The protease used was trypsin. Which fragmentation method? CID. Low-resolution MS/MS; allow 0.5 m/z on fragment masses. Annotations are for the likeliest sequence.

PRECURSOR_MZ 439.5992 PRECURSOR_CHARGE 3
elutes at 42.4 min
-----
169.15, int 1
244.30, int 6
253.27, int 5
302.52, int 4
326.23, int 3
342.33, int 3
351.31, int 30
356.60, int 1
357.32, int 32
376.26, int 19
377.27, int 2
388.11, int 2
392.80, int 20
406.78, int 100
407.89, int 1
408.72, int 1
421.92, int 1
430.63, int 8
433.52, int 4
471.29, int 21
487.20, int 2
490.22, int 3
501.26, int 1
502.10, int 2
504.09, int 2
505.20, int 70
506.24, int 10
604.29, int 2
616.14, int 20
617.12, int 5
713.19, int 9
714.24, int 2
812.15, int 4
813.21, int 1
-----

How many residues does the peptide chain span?
Its length is 8 residues.

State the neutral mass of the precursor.
1315.776 Da, found by subtracting 1.00728 from the m/z and multiplying the difference by 3.

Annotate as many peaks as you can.
y2^2 = 253.27, y3^2 = 302.52, y4-H2O^2 = 342.33, y4^2 = 351.31, b5^2 = 357.32, y1 = 376.26, y1 isotope = 377.27, b2 = 388.11, b6^2 = 406.78, precursor-H2O^3 = 433.52, b7^2 = 471.29, y2 = 505.20, y2 isotope = 506.24, b4 = 616.14, b4 isotope = 617.12, b5 = 713.19, b5 isotope = 714.24, b6 = 812.15, b6 isotope = 813.21

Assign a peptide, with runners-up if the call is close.
- (tmt)-GTLDPVEK(tmt) [90%]

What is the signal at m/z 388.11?
m/z 388.11 is b2: the first 2 residues (GT), charge 1+.

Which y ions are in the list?
y1, y2, y3 and y4.

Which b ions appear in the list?
b2, b4, b5, b6 and b7.